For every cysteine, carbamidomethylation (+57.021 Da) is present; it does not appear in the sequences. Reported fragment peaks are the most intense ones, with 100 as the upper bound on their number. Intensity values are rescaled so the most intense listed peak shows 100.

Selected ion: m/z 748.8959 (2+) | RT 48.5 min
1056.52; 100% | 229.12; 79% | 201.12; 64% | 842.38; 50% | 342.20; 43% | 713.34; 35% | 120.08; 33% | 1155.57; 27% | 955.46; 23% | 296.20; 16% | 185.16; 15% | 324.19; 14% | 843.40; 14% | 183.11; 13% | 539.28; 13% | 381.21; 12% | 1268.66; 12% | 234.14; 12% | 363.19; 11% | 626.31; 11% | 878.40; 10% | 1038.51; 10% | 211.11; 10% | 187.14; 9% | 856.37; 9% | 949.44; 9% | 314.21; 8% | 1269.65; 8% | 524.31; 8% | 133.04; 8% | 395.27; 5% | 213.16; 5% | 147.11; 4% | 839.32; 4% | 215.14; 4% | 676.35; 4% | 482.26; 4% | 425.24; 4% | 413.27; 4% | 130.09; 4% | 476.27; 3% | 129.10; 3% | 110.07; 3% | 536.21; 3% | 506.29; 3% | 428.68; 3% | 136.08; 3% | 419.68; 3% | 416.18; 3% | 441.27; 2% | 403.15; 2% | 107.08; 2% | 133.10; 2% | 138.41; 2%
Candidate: EVLVTIESSGTFSK [high]
Mods: none
Chemical formula: C66H109N15O24
Calculated mass: 1495.7770 Da
Explained intensity: 81%
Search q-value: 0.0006
Fragment annotation: imm. F at 120.08; y1-H2O at 129.10; y1-NH3 at 130.09; y1 at 147.11; VL-CO internal at 185.16; TI-CO internal at 187.14; a2 at 201.12; b2-H2O at 211.11; VL internal at 213.16; TI internal at 215.14; b2 at 229.12; y2 at 234.14; a3 at 314.21; b3-H2O at 324.19; b3 at 342.20; y3 at 381.21; a4 at 413.27; b4 at 441.27; y4 at 482.26; b5-H2O at 524.31; y5 at 539.28; y6 at 626.31; y7 at 713.34; y8 at 842.38; y9 at 955.46; y10-H2O at 1038.51; y10 at 1056.52; y11 at 1155.57; y12 at 1268.66

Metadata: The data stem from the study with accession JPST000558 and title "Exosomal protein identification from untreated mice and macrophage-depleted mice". Sample from Mus musculus. Recorded for this sample: material: plasma-derived exosomes; treatment: macrophage depletion. Digestion: trypsin. Analysis was carried out on Q Exactive.